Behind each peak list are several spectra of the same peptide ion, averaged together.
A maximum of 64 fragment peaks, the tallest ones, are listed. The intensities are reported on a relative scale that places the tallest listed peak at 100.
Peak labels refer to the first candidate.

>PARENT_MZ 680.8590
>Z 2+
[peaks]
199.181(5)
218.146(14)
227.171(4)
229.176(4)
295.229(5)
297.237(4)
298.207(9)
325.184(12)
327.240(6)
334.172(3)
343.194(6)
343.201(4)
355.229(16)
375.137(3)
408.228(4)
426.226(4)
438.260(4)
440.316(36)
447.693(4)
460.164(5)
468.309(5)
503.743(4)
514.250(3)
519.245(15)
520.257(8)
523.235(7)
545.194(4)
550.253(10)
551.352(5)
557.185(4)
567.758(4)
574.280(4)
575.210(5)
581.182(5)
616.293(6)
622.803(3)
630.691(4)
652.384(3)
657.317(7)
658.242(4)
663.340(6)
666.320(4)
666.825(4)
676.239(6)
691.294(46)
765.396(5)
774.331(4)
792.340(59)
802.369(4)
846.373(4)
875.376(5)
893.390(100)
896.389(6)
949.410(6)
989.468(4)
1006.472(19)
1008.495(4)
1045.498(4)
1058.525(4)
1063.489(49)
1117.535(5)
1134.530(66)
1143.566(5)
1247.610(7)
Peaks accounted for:
- 218.146: y2
- 519.245: y4
- 691.294: y6
- 792.340: y7
- 893.390: y8
- 1006.472: y9
- 503.743: y9^2
- 1063.489: y10
- 1134.530: y11
- 567.758: y11^2
- 1247.610: y12
- 227.171: b2
- 298.207: b3
- 355.229: b4
- 468.309: b5
- 1143.566: b11
- 774.331: y7-18
- 875.376: y8-18
- 1045.498: y10-18
- 523.235: y10-18^2
- 551.352: b6-18
- 652.384: b7-18
- 199.181: a2
- 440.316: a5
- 343.194: int. AGLT
- 520.257: y4 isotope
What it could be:
1. LLAGLTTGDWDAK (prob. 99%)
PTMs: none; Formula: C61H97N15O20; Calculated monoisotopic mass: 1359.7034 Da; Bonds covered: 9 of 12; Order taken from the database: G8-D9, W10-D11, A12-K13

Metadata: The analysed material came from Zea mays. Fragmentation: CID.